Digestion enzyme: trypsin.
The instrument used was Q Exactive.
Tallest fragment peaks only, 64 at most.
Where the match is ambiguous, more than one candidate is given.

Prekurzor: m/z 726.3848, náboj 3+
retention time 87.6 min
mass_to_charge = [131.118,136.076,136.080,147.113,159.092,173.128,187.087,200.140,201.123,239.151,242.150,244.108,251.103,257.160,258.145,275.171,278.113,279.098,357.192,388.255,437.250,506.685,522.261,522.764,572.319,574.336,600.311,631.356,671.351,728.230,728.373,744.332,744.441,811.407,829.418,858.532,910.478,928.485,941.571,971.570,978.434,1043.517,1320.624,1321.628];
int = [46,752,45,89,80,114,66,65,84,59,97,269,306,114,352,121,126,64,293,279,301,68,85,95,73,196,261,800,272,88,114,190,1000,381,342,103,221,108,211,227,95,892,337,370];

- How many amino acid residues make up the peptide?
  Residues: 19.

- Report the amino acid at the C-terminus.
  Lysine [K].

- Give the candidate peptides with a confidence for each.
  * SLVHYAGTVDYNILGWLQK (99%)

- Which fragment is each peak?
  744.441 y6
1043.517 b10
631.356 y5
136.076 imm. Y
811.407 b8-H2O
1321.628 b12 M+1
258.145 y2-NH3
829.418 b8
1320.624 b12
251.103 internal-DY-CO
437.250 b4
357.192 internal-LGW
388.255 y3
671.351 b6
244.108 internal-GW
600.311 b5
971.570 y8
910.478 b9-H2O
574.336 y4
278.113 internal-YN
275.171 y2
173.128 a2
257.160 y2-H2O
728.373 b7
928.485 b9
242.150 internal-LQ
522.764 b10²⁺ M+1
147.113 y1
522.261 b10²⁺
201.123 b2
159.092 imm. W
572.319 a5
279.098 internal-DY

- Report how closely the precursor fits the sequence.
  m/z (calc) = 726.3845; error = +0.4 ppm.

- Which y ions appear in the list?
  y1, y2, y3, y4, y5, y6 and y8.

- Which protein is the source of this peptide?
  Myosin-7 (Myh7, Q91Z83), residues 578 to 596.

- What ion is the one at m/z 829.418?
  The peak at m/z 829.418 is b8: the first 8 residues (SLVHYAGT), charge 1+.